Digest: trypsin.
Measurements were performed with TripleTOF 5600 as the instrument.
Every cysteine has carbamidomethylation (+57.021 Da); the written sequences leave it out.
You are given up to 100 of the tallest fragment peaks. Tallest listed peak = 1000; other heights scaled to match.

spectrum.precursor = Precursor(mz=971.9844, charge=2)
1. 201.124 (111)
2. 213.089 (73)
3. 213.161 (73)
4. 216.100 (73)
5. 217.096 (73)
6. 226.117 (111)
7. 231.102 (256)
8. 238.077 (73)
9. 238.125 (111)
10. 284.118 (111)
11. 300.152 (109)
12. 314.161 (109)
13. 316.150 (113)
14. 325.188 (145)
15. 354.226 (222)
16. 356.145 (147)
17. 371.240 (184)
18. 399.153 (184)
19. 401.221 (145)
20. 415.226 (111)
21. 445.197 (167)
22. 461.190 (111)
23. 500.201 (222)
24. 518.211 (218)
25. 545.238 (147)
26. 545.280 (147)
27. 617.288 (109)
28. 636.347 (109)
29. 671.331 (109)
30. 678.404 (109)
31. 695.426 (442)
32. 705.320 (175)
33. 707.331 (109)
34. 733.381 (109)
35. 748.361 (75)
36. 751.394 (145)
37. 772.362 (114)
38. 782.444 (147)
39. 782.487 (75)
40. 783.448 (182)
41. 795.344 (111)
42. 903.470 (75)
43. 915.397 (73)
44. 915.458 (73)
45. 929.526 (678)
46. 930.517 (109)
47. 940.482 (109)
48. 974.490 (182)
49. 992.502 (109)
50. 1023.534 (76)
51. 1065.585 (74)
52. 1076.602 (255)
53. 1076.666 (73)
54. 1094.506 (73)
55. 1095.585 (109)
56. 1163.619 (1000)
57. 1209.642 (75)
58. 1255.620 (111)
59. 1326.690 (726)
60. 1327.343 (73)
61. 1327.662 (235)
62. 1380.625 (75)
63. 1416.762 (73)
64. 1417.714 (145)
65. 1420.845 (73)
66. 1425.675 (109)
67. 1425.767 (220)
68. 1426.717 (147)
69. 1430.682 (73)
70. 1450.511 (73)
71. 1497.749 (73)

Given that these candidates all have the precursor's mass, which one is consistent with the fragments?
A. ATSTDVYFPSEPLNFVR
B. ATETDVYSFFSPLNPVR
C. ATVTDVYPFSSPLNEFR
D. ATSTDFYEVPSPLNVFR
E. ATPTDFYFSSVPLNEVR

Select B (ATETDVYSFFSPLNPVR).

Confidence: confident
Ion assignments: b3-H2O (284.118); internal-TDV (316.150); internal-PLN (325.188); y3 (371.240); internal-ETDV (445.197); b5-H2O (500.201); b5 (518.211); internal-YSFF (545.238); b6 (617.288); y6-NH3 (678.404); y6 (695.426); y7 (782.444); y8 (929.526); y9 (1076.602); y10 (1163.619); y11 (1326.690); y12 (1425.767)